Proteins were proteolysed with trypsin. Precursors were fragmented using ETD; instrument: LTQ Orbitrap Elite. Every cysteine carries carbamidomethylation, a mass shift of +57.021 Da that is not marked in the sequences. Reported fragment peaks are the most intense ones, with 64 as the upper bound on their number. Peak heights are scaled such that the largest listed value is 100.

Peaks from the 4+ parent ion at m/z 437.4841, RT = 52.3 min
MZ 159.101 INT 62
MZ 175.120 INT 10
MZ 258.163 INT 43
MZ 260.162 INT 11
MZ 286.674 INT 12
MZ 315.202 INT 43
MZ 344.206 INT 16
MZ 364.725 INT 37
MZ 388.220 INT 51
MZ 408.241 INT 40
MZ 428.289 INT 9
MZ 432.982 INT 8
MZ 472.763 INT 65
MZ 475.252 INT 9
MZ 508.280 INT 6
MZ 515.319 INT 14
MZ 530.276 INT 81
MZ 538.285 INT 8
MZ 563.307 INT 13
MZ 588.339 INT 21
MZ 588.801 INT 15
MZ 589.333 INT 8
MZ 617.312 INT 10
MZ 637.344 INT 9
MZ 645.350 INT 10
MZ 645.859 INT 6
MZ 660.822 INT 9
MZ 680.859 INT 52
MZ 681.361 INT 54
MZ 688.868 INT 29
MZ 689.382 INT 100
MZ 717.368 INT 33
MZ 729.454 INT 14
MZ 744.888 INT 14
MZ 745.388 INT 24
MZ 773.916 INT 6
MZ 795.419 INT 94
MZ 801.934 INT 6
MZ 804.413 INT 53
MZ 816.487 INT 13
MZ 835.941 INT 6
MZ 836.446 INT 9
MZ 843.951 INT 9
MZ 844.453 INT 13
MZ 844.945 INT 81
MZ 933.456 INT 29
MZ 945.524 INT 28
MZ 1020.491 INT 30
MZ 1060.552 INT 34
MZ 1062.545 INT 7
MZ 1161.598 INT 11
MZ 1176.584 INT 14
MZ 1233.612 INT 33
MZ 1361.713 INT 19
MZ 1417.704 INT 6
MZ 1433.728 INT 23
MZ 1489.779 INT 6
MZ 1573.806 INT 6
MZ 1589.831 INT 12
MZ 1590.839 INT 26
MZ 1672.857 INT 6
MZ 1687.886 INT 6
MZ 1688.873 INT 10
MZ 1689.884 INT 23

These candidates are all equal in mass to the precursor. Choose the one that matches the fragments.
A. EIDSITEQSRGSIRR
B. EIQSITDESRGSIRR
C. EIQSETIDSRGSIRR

B fits best.

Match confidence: 99%
Fragment assignments:
m/z 689.382: c6
m/z 795.419: c14++
m/z 530.276: z9++
m/z 472.763: z8++
m/z 159.101: z1
m/z 681.361: z12++ isotope
m/z 804.413: c7
m/z 680.859: z12++
m/z 388.220: c3
m/z 315.202: z2
m/z 258.163: z4++
m/z 408.241: z7++
m/z 364.725: z6++
m/z 1060.552: z9+H
m/z 717.368: c13++
m/z 1233.612: c11
m/z 1020.491: c9
m/z 933.456: c8
m/z 945.524: z8+H
m/z 745.388: z13++ isotope
m/z 1433.728: c13
m/z 588.339: c5
m/z 1361.713: z12+H
m/z 588.801: c10++
m/z 1176.584: c10
m/z 729.454: z6+H
m/z 515.319: z4
m/z 744.888: z13++
m/z 816.487: z7+H
m/z 1589.831: c14
m/z 286.674: z5++
m/z 1161.598: z10+H
m/z 260.162: c2
m/z 617.312: c11++
m/z 175.120: y1
m/z 637.344: z11++
m/z 428.289: z3
m/z 475.252: c4
m/z 660.822: c12++
m/z 1489.779: z13+H